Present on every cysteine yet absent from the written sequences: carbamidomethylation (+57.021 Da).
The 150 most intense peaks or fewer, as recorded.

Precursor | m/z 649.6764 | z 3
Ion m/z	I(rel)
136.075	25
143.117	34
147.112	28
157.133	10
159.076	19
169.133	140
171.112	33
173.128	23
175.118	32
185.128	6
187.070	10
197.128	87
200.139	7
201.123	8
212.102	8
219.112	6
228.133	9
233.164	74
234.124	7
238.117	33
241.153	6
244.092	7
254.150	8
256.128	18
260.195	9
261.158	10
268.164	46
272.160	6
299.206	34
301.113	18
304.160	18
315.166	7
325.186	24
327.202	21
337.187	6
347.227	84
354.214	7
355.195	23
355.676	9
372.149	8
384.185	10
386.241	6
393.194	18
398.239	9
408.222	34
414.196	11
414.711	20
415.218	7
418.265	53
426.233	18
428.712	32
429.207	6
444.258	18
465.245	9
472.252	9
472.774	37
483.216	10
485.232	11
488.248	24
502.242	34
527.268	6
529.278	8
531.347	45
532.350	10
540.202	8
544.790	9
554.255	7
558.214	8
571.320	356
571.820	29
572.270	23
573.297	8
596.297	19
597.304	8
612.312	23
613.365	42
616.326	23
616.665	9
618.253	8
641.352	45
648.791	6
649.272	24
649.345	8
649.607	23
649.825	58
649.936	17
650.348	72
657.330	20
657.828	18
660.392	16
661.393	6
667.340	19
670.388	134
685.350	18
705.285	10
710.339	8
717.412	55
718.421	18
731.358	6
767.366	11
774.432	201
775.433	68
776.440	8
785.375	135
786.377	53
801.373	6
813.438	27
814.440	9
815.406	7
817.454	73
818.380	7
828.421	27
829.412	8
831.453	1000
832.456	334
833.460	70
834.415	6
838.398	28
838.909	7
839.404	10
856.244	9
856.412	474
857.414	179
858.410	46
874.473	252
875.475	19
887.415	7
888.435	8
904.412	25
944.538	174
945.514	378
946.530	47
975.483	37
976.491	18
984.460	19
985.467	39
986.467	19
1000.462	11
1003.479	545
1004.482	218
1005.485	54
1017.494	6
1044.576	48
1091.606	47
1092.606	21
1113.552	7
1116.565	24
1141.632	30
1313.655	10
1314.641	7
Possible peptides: {"KAVSAD(-h2o)SSGAFIGGGELASLK": "very weak", "KAVS(-h2o)ADSSGAFIGGGELASLK": "very weak", "KAVSADS(-h2o)SGAFIGGGELASLK": "very weak", "KAVSADSS(-h2o)GAFIGGGELASLK": "very weak"}
The peaks do not settle the modification site.
Precursor neutral mass: 1946.007 Da
Matched peaks (first sequence): 143.12 = AV-CO internal, 147.11 = y1, 157.13 = LA-CO internal, 159.08 = SA internal, 171.11 = AV internal, 185.13 = LA internal, 187.07 = GE internal, 200.14 = b2, 201.12 = y4-NH3^2, 219.11 = AF internal, 228.13 = IGG internal, 233.16 = FI-CO internal, 244.09 = GGE internal, 254.15 = LAS-H2O internal, 260.20 = y2, 261.16 = FI internal, 272.16 = LAS internal, 299.21 = b3, 301.11 = GGGE internal, 347.23 = y3, 355.68 = b8-H2O^2, 384.19 = b9-H2O^2, 386.24 = b4, 393.19 = b9^2, 418.27 = y4, 428.71 = b10^2, 472.77 = y10^2, 502.24 = b11^2, 531.35 = y5, 532.35 = y5 M+1, 660.39 = y6, 661.39 = y6 M+1, 710.34 = b8-H2O, 717.41 = y7, 718.42 = y7 M+1, 767.37 = b9-H2O, 774.43 = y8, 775.43 = y8 M+1, 776.44 = y8 M+2, 785.38 = b9, 786.38 = b9 M+1, 813.44 = y9-H2O, 814.44 = y9-H2O M+1, 828.42 = a10, 831.45 = y9, 832.46 = y9 M+1, 833.46 = y9 M+2, 838.40 = b10-H2O, 839.40 = b10-H2O M+1, 856.41 = b10, 857.41 = b10 M+1, 858.41 = b10 M+2, 944.54 = y10, 975.48 = a11, 976.49 = a11 M+1, 985.47 = b11-H2O, 986.47 = b11-H2O M+1, 1003.48 = b11, 1004.48 = b11 M+1, 1005.49 = b11 M+2, 1091.61 = y11, 1092.61 = y11 M+1, 1116.57 = b12

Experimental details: The peptides result from digestion with trypsin. Recorded with HCD fragmentation (instrument: Q Exactive).